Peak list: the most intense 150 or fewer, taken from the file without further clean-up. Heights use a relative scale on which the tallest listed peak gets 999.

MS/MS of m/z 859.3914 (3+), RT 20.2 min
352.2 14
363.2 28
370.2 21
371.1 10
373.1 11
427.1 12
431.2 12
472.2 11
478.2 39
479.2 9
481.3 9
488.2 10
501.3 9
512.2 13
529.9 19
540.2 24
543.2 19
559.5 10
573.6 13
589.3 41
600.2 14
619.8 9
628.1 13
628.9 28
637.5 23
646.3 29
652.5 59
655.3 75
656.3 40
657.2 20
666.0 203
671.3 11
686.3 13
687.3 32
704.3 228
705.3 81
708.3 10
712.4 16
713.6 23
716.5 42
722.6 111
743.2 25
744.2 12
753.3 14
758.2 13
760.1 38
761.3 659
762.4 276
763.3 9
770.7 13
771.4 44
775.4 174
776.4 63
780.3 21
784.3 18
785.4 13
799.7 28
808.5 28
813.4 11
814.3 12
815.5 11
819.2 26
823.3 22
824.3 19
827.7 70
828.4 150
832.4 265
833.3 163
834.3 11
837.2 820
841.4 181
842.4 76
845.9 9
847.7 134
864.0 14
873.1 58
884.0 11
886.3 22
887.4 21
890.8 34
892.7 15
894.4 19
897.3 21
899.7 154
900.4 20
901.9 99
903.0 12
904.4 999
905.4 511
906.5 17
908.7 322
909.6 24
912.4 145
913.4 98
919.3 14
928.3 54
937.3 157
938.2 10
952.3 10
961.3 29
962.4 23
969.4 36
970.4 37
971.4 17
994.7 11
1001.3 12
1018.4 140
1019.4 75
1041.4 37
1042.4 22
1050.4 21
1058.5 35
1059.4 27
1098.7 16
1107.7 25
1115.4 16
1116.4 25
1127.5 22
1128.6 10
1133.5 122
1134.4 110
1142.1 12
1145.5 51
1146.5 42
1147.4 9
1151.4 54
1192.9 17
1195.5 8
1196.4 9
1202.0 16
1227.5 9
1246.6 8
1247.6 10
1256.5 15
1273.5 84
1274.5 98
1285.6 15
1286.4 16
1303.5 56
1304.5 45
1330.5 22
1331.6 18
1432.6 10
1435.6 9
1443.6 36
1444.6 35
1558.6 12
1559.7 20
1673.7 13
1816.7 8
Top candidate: (tmt)-SGGGTGEEPGSQGLN(deam)GEAGPEDSTR
Certainty: near certain
Modifications: a TMT 6/10/11-plex tag on the N-terminus and deamidation on N15 | Elemental formula: C99[13C]4H163N30[15N]O46 | Calculated mass: 2575.1473 Da | Precursor mass error: +2.0 ppm | Intensity explained: 72% | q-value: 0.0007 | Neutral mass: 2575.152 Da | Stretches of unproven order: S1-G6, P9-G10, P20-E21, S23-R25
Peak identities:
904.4: b8+
837.2: y17++
761.3: y7+
905.4: b8+ iso1
908.7: b18++
762.4: y7+ iso1
832.4: y8+
704.3: y6+
666.0: b13++
775.4: b7+
833.3: y8+ iso1
937.3: b19++
899.7: b18-H2O++
1018.4: y10+
1133.5: y11+
722.6: b14++
1134.4: y11+ iso1
901.9: y18++
1273.5: b12+
705.3: y6+ iso1
1019.4: y10+ iso1
776.4: b7+ iso1
652.5: y13++
873.1: b17++
1303.5: y13+
1145.5: b11+
1304.5: y13+ iso1
716.5: y14++
1146.5: b11+ iso1
478.2: y4+
1443.6: b14+
1058.5: b10+
1444.6: b14+ iso1
687.3: y6-NH3+
961.3: y9+
646.3: b6+
363.2: y3+
808.5: b16++
1059.4: b10+ iso1
743.2: y7-H2O+
637.5: b12++
962.4: y9+ iso1
1330.5: b13+
1127.5: b11-H2O+
886.3: b8-H2O+
1331.6: b13+ iso1
744.2: y7-H2O+ iso1
1128.6: b11-H2O+ iso1
479.2: y4+ iso1

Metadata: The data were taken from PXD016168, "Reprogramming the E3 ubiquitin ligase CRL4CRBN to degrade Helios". The origin of the sample is Homo sapiens. Conditions of this sample: run type: fraction series; strain: Jurkat; material: cells; health: T-cell acute lymphoblastic leukemia cell line; time: 4 hours; tmt channels: vehicle (DMSO) x3, ALV1 1 µM, ALV2 1 µM; fraction: 1. The sample was digested using trypsin. Mass spectrometer Orbitrap Fusion Lumos, fragmentation CID. Fragment masses are of low resolution, good to about 0.5 m/z.